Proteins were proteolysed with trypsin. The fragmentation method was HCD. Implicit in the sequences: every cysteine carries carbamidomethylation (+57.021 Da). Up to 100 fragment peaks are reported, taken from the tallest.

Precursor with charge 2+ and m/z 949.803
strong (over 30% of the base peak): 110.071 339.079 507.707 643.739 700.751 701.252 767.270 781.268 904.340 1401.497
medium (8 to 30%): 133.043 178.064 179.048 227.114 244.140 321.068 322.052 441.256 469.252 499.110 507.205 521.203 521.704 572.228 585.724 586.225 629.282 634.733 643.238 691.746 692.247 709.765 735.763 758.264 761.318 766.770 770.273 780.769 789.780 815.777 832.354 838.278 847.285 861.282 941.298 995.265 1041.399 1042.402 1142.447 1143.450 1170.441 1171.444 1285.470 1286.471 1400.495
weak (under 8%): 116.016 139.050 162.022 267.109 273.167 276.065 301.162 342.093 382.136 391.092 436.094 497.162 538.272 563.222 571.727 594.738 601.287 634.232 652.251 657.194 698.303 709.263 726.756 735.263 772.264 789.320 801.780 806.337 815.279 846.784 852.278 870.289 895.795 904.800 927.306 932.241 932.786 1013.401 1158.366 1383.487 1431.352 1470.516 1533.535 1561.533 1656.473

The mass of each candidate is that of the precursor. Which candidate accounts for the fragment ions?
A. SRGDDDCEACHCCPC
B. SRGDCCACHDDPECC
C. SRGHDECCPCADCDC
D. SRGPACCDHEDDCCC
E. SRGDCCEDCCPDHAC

Choice D (SRGPACCDHEDDCCC).

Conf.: 99%
Fragment matches:
110.071  immonium H
133.043  immonium C(cam)
179.048  y1
227.114  b2-NH3
244.140  b2
267.109  int HE
273.167  a3
276.065  int CD
301.162  b3
321.068  y2-H2O
339.079  y2
382.136  int DHE
391.092  int DDC
436.094  int CCD
441.256  a5
469.252  b5
497.162  int DHED
499.110  y3
521.203  b9^2
521.704  b9^2 isotope
585.724  b10^2
586.225  b10^2 isotope
601.287  a6
629.282  b6
634.232  b11-H2O^2
643.238  b11^2
691.746  b12-H2O^2
700.751  b12^2
761.318  a7
780.769  b13^2
789.320  b7
904.340  b8
995.265  y7
1013.401  a9
1041.399  b9
1042.402  b9 isotope
1142.447  a10
1143.450  a10 isotope
1170.441  b10
1285.470  b11
1400.495  b12